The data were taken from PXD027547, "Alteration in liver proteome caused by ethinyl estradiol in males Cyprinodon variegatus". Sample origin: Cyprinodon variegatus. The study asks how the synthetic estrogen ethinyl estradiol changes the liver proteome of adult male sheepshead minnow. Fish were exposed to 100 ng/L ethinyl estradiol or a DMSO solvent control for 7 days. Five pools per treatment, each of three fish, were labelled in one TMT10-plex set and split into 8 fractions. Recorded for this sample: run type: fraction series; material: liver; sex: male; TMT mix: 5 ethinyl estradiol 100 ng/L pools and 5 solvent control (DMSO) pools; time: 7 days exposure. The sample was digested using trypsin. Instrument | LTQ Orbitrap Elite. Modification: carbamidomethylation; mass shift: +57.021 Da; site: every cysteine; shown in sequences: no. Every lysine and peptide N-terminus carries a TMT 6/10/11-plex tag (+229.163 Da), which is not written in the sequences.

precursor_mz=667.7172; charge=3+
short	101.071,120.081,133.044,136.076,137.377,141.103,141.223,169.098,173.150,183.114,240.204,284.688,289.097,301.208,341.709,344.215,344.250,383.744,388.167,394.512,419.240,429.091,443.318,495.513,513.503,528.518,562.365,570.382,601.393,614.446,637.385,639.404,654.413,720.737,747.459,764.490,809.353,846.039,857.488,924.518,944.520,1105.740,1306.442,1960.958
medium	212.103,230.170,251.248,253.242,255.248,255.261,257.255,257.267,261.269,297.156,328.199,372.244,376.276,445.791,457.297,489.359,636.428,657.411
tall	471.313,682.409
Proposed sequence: AAVPNPAQVCQFLK
Probability: 99%
Alternative assignments: none found
Molecular formula: C85[13C]8H151N21[15N]2O23S | Theoretical neutral mass: 2000.1283 Da | Intensity explained: 47% | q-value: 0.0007 | Observed mass: 2000.130 Da | Specificity: one end was not made by the enzyme | Residues whose order the peaks leave open: P4-N5, P6-V9
Fragment ions: imm(Q) (101.071), imm(F) (120.081), imm(C(cam)) (133.044), intact tag (230.170), int. PAQ (297.156), b1 (301.208), a2 (344.250), b2 (372.244), y1 (376.276), int. QVC (388.167), a3 (443.318), b3 (471.313), y2 (489.359), y3 (636.428), a5 (654.413), b5 (682.409), y4-NH3 (747.459), y4 (764.490), y5 (924.518)